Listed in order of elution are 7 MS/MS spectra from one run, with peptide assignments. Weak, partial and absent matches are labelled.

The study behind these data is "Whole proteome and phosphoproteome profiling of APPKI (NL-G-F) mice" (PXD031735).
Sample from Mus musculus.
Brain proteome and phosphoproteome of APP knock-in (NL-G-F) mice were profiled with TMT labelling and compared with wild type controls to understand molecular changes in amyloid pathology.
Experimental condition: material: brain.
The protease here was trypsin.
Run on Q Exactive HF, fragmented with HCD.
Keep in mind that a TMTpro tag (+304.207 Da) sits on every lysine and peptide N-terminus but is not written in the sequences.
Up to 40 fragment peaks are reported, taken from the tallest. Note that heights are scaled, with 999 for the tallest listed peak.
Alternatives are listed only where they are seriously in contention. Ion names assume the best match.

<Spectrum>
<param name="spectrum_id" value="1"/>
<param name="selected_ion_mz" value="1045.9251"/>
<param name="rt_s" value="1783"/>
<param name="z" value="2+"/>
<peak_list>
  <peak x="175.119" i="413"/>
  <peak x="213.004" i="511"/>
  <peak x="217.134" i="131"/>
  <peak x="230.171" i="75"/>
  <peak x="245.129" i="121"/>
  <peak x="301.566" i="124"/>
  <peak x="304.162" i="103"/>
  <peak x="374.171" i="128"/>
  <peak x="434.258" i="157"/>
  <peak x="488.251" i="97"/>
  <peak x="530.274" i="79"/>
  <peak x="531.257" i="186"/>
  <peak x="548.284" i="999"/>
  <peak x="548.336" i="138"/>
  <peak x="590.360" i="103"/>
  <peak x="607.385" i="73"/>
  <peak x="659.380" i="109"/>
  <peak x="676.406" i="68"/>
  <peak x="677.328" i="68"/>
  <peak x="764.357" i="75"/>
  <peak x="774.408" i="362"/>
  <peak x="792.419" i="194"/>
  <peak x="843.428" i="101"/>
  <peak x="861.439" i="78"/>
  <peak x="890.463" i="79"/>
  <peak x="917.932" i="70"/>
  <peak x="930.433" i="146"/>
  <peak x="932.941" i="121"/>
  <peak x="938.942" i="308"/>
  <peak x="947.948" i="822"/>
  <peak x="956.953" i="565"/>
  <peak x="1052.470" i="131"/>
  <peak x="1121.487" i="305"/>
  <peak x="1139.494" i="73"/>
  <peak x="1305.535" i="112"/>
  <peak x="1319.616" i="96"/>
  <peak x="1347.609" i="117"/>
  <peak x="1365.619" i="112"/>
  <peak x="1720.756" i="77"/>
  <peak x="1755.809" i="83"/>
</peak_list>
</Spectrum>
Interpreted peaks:
175.119  y1+ +R
304.162  y2+ +E
548.284  y4+ +PF
677.328  y5+ +E
764.357  y6+ +S
1052.470  y10+
434.258  b1+ +E
590.360  b2+ +R
530.274  y4-H2O+
531.257  y4-NH3+
1121.487  y11-H3PO4+
659.380  b3-H3PO4+
774.408  b4-H3PO4+
217.134  int. PF-CO
245.129  int. PF
374.171  int. EPF
Rank 1: ERS[+79.9663]DS[+79.9663]GGSSSEPFER, probability 50%; else ERS[+79.9663]DSGGSS[+79.9663]SEPFER, probability 25%; else ERS[+79.9663]DSGGS[+79.9663]SSEPFER, probability 15%; else ERS[+79.9663]DSGGSSS[+79.9663]EPFER, probability 5%
Positional isomers that this scan does not fully resolve.
Protein match: Protein PRRC2A (Prrc2a, Q7TSC1)

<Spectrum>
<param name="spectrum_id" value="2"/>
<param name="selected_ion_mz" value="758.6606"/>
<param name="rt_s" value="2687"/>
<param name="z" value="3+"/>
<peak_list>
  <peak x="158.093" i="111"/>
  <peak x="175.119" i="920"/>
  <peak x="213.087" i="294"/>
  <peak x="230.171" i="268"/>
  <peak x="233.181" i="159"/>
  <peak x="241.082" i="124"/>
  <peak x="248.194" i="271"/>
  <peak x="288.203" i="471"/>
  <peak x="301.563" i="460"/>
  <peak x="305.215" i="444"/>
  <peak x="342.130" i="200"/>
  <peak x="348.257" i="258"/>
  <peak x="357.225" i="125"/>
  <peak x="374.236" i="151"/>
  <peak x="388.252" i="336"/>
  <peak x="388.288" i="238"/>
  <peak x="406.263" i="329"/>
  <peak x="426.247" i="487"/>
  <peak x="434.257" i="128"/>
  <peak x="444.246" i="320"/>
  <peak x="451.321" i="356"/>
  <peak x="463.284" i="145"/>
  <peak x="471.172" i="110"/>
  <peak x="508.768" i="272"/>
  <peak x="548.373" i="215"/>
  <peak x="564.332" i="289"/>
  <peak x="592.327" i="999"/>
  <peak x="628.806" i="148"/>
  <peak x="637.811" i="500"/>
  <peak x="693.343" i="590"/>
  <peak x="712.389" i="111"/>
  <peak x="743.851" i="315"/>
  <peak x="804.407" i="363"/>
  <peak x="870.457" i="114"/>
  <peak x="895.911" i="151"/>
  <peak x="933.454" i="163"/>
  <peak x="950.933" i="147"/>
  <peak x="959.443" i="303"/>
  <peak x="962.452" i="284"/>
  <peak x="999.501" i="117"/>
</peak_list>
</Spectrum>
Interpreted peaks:
175.119  y1+ +R
288.203  y2+ +I
406.263  b1+ +T
463.284  b2+ +G
592.327  b3+ +E
804.407  b5+ +PD
933.454  b6+ +E
158.093  y1-NH3+
357.225  y3-H3PO4+
564.332  a3+
342.130  int. EPD
471.172  int. EPDE
305.215  whole tag
Rank 1: TGEPDEEEGTFRS[+79.9663]S[+79.9663]IR, probability 60%; else TGEPDEEEGT[+79.9663]FRSS[+79.9663]IR, probability 30%; else TGEPDEEEGT[+79.9663]FRS[+79.9663]SIR, probability 5%
Positional isomers that this scan does not fully resolve.
Protein match: Phospholemman (Fxyd1, Q9Z239)

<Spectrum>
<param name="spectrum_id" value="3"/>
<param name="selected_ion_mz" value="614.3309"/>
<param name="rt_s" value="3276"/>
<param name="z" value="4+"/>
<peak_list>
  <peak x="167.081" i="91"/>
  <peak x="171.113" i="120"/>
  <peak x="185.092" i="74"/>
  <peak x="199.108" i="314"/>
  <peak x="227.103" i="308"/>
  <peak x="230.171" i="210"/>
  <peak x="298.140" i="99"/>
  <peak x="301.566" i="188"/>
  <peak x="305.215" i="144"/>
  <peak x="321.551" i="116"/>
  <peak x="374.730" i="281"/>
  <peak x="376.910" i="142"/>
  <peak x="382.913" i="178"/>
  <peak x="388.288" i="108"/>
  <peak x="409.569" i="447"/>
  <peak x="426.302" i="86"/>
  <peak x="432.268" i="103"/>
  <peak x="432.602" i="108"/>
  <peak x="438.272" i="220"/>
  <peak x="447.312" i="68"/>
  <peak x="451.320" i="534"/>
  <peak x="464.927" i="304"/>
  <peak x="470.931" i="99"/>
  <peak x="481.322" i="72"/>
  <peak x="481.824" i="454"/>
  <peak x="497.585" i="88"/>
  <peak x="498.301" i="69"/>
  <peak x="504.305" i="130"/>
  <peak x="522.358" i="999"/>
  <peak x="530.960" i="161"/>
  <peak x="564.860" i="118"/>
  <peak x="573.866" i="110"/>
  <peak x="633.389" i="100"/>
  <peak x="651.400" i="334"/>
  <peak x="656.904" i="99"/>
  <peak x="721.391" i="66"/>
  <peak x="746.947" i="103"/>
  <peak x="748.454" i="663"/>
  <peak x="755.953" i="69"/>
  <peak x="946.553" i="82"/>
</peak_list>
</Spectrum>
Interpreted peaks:
451.320  y1+ +K
522.358  y2+ +A
651.400  y3+ +E
748.454  y4+ +P
374.730  y4++
946.553  y6+ +PT
447.312  b2++ +KR
633.389  y3-H2O+
481.824  b3-H3PO4++
573.866  b5-H3PO4++
167.081  int. PS-H2O
171.113  int. PT-CO
185.092  int. PS
199.108  int. PT
227.103  int. PE
298.140  int. PEA
305.215  whole tag
Rank 1: KRS[+79.9663]PSPS[+79.9663]PTPEAK, probability 85%; else KRSPS[+79.9663]PS[+79.9663]PTPEAK, probability 5%
Positional isomers that this scan does not fully resolve.
Theoretical neutral mass: 2453.2902 Da
Error: +1.7 ppm
Bonds covered: 6 of 12
Protein match: SWI/SNF complex subunit SMARCC2 (Smarcc2, Q6PDG5)

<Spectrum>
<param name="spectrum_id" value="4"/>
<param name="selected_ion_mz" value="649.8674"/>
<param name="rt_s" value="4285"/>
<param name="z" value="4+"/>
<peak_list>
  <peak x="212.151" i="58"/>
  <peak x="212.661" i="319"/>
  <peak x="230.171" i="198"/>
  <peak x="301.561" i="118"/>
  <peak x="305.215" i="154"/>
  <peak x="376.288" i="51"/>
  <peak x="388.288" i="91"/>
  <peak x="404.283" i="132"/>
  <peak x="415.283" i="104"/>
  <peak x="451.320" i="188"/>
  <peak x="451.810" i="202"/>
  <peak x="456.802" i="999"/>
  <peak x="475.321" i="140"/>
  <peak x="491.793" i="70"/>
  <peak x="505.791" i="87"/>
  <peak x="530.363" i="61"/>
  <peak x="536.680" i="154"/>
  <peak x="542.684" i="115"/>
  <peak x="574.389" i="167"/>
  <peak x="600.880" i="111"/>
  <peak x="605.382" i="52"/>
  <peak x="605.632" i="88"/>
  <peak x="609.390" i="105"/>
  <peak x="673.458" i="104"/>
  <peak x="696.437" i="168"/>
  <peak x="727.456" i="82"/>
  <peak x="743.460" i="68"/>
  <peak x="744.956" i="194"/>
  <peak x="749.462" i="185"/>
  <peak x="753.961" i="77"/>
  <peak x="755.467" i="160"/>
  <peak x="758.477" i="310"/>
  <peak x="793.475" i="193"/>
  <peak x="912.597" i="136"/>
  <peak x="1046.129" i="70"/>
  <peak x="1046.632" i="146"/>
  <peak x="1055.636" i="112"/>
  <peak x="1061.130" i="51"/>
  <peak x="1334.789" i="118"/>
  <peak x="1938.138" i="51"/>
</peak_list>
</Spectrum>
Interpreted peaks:
451.320  y1+ +K
609.390  y3+ +AS
793.475  y5+ +PS
404.283  b1+ +V
475.321  b2+ +A
574.389  b3+ +V
673.458  b4+ +V
415.283  b5++ +R
505.791  b6++ +T[+79.9663]
696.437  y8-H3PO4++
744.956  y9-H3PO4++
912.597  b6-H3PO4+
456.802  b6-H3PO4++
376.288  a1+
530.363  int. PK
305.215  whole tag
Rank 1: VAVVRT[+79.9663]PPKS[+79.9663]PSASK, probability 98%
Theoretical neutral mass: 2595.4372 Da
Error: +1.3 ppm
Bonds covered: 9 of 14
Protein match: Microtubule-associated protein tau (Mapt, P10637)

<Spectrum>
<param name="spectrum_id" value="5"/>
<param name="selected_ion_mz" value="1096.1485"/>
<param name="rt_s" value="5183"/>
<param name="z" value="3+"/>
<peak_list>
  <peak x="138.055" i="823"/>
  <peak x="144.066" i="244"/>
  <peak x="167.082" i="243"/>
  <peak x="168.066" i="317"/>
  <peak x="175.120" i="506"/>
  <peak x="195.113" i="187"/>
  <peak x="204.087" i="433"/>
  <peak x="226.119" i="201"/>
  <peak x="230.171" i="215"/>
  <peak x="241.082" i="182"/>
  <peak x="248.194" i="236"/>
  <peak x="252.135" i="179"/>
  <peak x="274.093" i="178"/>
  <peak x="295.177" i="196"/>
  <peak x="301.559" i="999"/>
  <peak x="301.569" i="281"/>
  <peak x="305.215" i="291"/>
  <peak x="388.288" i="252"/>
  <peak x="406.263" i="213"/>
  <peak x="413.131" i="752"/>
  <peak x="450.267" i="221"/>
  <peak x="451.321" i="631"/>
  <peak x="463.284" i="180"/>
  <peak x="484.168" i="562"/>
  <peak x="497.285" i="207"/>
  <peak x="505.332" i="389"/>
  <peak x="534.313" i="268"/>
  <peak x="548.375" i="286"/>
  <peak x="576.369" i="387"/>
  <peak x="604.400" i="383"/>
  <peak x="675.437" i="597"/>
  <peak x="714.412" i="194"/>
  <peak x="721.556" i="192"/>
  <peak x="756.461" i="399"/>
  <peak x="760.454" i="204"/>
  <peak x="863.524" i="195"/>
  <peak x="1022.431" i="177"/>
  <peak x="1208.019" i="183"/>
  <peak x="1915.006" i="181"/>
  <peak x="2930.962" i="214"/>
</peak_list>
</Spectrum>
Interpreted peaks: no ion series assigned
Rank 1: no confident match

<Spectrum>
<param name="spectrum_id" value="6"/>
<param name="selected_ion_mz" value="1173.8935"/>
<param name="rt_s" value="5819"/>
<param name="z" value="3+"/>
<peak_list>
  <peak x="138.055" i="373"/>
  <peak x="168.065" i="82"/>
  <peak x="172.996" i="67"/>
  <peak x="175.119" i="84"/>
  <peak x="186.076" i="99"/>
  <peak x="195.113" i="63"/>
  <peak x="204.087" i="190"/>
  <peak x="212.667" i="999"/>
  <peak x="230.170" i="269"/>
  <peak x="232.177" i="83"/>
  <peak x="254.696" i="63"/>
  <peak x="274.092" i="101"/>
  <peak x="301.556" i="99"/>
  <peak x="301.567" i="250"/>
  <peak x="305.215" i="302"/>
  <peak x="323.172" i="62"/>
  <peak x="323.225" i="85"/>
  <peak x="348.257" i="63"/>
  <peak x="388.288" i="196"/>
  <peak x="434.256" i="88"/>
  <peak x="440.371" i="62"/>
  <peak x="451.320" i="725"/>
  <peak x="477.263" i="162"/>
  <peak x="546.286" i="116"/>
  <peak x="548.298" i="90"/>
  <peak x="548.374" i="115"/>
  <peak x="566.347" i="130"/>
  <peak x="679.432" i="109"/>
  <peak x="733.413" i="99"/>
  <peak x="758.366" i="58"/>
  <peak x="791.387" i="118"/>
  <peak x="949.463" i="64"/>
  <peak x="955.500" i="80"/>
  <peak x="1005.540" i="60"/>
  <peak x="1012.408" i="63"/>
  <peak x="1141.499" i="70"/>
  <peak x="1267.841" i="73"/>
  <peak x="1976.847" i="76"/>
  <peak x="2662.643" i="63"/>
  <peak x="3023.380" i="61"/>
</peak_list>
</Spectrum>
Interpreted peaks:
451.320  y1+ +K
566.347  y2+ +D
679.432  y3+ +L
477.263  b2+ +GD
548.298  b3+ +A
791.387  b6+ +AGD
733.413  b9++ +KLE
955.500  b13++
305.215  whole tag
Rank 1: GDAAGDKLELSEDS[+79.9663]PNS[+79.9663]EQELDK, probability 80%; else GDAAGDKLELS[+79.9663]EDS[+79.9663]PNSEQELDK, probability 5%
Positional isomers that this scan does not fully resolve.

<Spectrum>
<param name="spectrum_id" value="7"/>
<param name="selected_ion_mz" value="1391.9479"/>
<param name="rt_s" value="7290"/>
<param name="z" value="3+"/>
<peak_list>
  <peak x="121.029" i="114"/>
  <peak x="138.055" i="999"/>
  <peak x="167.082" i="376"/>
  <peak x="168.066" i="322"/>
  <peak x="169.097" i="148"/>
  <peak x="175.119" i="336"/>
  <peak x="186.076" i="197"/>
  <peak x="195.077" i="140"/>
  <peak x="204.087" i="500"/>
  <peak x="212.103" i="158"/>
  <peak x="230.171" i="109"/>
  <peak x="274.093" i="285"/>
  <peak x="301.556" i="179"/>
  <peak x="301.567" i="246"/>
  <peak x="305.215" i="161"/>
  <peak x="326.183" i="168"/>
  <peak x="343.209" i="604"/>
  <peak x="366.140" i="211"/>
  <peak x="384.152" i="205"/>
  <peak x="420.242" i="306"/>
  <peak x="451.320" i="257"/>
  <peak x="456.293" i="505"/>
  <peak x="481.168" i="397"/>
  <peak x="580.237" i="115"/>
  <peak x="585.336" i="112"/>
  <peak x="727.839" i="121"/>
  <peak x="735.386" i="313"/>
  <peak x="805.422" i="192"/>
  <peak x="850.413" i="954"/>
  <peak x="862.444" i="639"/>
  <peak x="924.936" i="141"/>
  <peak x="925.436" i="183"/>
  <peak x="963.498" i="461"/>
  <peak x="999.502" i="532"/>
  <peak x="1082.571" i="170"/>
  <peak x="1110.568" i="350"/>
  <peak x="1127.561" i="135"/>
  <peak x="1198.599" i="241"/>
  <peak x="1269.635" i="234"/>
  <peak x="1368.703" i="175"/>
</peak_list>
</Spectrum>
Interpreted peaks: no ion series assigned
Rank 1: unidentified